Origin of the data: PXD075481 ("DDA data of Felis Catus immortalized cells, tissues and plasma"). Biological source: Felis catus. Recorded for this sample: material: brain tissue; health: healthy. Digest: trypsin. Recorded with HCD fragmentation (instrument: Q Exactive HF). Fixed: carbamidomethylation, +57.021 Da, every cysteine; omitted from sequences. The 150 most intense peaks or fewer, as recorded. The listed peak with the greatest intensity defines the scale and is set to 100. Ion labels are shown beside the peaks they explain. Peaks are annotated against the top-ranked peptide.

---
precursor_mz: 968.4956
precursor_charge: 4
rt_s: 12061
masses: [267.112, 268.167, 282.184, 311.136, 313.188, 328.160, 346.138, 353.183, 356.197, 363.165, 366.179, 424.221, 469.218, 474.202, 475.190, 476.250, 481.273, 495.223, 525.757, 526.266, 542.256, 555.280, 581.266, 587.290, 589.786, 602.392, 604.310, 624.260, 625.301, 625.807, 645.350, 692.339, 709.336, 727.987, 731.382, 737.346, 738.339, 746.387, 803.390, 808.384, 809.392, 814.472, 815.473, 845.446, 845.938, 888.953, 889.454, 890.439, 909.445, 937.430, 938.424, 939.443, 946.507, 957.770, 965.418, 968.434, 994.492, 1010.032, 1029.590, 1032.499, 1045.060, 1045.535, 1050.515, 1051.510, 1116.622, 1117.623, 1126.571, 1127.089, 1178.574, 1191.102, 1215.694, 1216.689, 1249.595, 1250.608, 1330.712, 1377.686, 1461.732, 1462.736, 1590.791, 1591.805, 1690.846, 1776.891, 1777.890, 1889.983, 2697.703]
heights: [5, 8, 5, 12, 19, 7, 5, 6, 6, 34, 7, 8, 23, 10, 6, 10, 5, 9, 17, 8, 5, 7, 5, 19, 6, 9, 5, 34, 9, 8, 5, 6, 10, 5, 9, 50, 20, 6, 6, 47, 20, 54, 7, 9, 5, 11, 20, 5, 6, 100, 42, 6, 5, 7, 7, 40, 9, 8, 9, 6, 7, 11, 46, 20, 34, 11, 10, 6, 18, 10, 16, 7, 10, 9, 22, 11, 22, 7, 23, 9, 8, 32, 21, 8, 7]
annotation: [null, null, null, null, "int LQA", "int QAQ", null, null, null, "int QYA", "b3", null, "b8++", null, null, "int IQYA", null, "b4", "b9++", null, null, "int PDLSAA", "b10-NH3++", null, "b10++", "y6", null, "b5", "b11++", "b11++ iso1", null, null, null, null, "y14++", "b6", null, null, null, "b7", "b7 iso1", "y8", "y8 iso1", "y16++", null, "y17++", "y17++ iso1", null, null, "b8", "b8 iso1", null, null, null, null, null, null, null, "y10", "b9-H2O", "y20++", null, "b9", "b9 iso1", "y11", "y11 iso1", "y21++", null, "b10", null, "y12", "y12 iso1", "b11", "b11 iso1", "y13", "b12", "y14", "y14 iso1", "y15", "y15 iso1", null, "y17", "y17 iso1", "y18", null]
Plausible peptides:
* VHEEEIAELQAQIQYAQISVEMDVSSKPDLSAALK selected as M+1 [50%]
* VHEEEIAELQAQIQ(deam)YAQISVEMDVSSKPDLSAALK [20%]
* VHEEEIAELQAQIQYAQ(deam)ISVEMDVSSKPDLSAALK [15%]
From protein: Neurofilament light polypeptide (NEFL, A0ABI7YWN3)
Protein positions: 247-281
Observed mass: 3869.953 Da (M+1 peak)